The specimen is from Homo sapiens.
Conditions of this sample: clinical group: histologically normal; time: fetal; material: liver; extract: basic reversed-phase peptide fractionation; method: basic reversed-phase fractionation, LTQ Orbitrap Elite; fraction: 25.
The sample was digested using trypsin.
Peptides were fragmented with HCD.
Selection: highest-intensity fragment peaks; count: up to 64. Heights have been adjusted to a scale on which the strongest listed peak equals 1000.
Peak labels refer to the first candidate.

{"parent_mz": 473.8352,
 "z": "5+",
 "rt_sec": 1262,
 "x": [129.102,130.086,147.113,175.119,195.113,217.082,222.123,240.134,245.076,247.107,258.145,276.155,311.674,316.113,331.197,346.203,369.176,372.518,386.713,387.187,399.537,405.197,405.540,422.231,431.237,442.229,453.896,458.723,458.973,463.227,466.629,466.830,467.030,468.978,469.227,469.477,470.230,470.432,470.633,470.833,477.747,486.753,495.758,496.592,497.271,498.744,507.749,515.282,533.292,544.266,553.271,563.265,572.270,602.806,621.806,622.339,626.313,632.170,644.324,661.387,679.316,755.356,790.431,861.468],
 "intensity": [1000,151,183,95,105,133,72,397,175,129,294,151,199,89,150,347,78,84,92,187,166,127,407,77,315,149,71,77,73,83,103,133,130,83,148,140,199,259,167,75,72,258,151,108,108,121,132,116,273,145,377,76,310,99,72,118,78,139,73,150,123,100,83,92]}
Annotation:
147.11 y1
276.16 y2
405.20 y3
533.29 y4
661.39 y5
331.20 y5(2+)
790.43 y6
861.47 y7
431.24 y7(2+)
495.76 y8(2+)
553.27 y9(2+)
602.81 y10(2+)
258.15 b2
515.28 b4
644.32 b5
387.19 b6(2+)
129.10 y1-18
130.09 y1-17
386.71 y6-18(2+)
422.23 y7-18(2+)
486.75 y8-18(2+)
544.27 y9-18(2+)
240.13 b2-18
497.27 b4-18
626.31 b5-18
755.36 b6-18
442.23 b7-18(2+)
507.75 b8-18(2+)
572.27 b9-18(2+)
621.81 b10-18(2+)
679.32 b11-18(2+)
470.23 precursor-18(5+)
470.43 precursor-17(5+)
217.08 int(DE-28)
245.08 int(DE)
316.11 int(DEA)
470.63 precursor-17(5+)+i
470.83 precursor-17(5+)+2i
Interpretation: EKKEEEKMEVDEAEKKEEK
ID confidence: very high
Calculated mass: 2364.1366 Da
Intensity explained: 68%
Cleavages seen: 14 of 18
Species: Homo sapiens
Residues the ladder does not order: E1-K2, K3-E4, K7-E9